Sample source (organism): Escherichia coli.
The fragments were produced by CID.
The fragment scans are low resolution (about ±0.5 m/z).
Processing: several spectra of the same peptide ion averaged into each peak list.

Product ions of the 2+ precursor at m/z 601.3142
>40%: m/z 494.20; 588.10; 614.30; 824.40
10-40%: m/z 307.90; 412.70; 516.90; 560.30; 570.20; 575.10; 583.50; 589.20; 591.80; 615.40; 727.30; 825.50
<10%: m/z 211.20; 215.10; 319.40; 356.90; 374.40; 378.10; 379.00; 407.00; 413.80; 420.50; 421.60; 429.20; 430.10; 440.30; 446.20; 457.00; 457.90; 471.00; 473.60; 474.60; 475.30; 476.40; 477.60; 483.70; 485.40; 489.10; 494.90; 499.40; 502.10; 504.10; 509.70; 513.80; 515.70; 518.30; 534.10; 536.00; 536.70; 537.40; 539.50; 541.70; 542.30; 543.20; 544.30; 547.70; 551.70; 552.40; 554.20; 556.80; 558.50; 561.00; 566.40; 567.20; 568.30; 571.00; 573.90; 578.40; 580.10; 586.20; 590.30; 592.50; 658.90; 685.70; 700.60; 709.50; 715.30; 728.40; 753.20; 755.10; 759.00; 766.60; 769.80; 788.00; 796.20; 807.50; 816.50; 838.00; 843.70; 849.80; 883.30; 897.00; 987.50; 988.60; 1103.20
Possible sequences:
- VDYPLPPTGSR (prob. 0.99)
Protein match: Probable L,D-transpeptidase YnhG (ynhG, P76193)
Location: 24-34
Order not shown by the fragments: V1-D2, P6-R11
Marked peaks: 824.40: y8; 494.20: y9++; 588.10: b5; 614.30: y6; 412.70: y8++; 825.50: y8 isotope; 570.20: b5-H2O; 589.20: b5 isotope; 727.30: y7; 615.40: y6 isotope; 307.90: y6++; 560.30: a5; 378.10: b3; 475.30: b4; 987.50: y9; 728.40: y7 isotope; 379.00: b3 isotope; 988.60: y9 isotope; 476.40: b4 isotope